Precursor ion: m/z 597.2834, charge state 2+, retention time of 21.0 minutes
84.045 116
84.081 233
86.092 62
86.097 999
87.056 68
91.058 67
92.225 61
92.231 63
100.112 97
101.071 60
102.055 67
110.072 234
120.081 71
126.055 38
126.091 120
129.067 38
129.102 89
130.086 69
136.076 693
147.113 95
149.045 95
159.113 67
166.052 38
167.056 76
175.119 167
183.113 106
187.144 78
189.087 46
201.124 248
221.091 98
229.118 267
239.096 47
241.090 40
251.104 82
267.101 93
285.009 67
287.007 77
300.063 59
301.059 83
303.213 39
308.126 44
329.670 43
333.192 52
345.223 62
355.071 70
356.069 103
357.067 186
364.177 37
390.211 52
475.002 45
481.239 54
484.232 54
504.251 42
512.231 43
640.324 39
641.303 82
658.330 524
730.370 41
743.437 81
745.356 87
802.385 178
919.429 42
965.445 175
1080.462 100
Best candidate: IDYGSPGNGWK
How sure: secure
Mods: none
Elemental formula: C54H76N14O17
Error: +0.8 ppm
Matched intensity: 57%
Cleavages seen: 9 of 10
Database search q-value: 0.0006
Source protein: Tequila, isoform G (teq, Q9VSU2)
Residues: 1677-1687
Precursor neutral mass: 1192.552 Da
Fragment assignments:
84.045 116 none
84.081 233 imm(K-NH3)
86.092 62 none
86.097 999 imm(L/I)
87.056 68 imm(N)
91.058 67 none
92.225 61 none
92.231 63 none
100.112 97 none
101.071 60 none
102.055 67 none
110.072 234 none
120.081 71 none
126.055 38 none
126.091 120 none
129.067 38 none
129.102 89 y1-H2O
130.086 69 y1-NH3
136.076 693 imm(Y)
147.113 95 y1
149.045 95 none
159.113 67 none
166.052 38 none
167.056 76 none
175.119 167 none
183.113 106 none
187.144 78 none
189.087 46 none
201.124 248 a2
221.091 98 internal YG
229.118 267 b2
239.096 47 none
241.090 40 none
251.104 82 none
267.101 93 none
285.009 67 none
287.007 77 none
300.063 59 none
301.059 83 none
303.213 39 none
308.126 44 internal YGS
329.670 43 y6++
333.192 52 y2
345.223 62 none
355.071 70 none
356.069 103 none
357.067 186 none
364.177 37 y7-H2O++
390.211 52 y3
475.002 45 none
481.239 54 none
484.232 54 none
504.251 42 y4
512.231 43 none
640.324 39 none
641.303 82 y6-NH3
658.330 524 y6
730.370 41 none
743.437 81 none
745.356 87 y7
802.385 178 y8
919.429 42 none
965.445 175 y9
1080.462 100 y10

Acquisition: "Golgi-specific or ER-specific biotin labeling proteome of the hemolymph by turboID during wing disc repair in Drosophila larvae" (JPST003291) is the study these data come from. Sample from Drosophila melanogaster. Conditions of this sample: material: larval hemolymph; genotype: fat body Mgat2-V5-TurboID (Golgi-targeted); treatment: wing disc ablation. Digestion: trypsin. Tandem mass spectra were obtained on Q Exactive by means of HCD fragmentation.